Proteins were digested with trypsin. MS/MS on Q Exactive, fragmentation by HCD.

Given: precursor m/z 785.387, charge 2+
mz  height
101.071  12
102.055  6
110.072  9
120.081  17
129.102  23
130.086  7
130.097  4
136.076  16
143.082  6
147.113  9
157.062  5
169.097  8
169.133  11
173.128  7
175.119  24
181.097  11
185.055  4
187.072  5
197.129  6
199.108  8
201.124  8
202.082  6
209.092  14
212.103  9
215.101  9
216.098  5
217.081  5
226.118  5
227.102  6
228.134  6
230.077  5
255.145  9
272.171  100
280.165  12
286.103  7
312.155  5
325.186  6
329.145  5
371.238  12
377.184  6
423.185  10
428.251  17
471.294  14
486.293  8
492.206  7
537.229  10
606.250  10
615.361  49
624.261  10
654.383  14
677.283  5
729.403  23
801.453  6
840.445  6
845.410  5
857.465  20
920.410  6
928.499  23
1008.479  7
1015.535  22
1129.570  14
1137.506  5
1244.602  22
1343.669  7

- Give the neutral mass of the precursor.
  1568.759 Da, found by subtracting 1.00728 from the m/z and multiplying the difference by 2.

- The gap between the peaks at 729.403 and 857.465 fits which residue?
  The separation is 128.062, consistent with glutamine (Q) at residue mass 128.059.

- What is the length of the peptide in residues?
  Number of residues: 14.

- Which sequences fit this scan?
  EPVDNSAQNPFVPR (almost certain)

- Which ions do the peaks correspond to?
  101.071 is immonium Q; 102.055 is a1+; 120.081 is immonium F; 169.133 is PV-CO internal; 175.119 is y1+; 197.129 is PV internal; 199.108 is a2+; 202.082 is NS internal; 209.092 is b2-H2O+; 212.103 is NP internal; 215.101 is VD internal; 227.102 is b2+; 230.077 is DN internal; 255.145 is y2-NH3+; 272.171 is y2+; 312.155 is PVD internal; 329.145 is VDN internal; 371.238 is y3+; 423.185 is b4-H2O+; 537.229 is b5-H2O+; 615.361 is y5+; 624.261 is b6-H2O+; 729.403 is y6+; 857.465 is y7+; 928.499 is y8+; 1015.535 is y9+; 1129.570 is y10+; 1244.602 is y11+; 1343.669 is y12+

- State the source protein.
  Exosome complex component 10 homolog (Rrp6, Q9VFF3), residues 198 to 211.

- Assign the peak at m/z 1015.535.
  m/z 1015.535 corresponds to y9+, i.e. the last 9 residues (SAQNPFVPR), charge 1+.

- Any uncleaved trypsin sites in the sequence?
  None present.

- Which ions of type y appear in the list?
  y1, y2, y3, y5, y6, y7, y8, y9, y10, y11 and y12.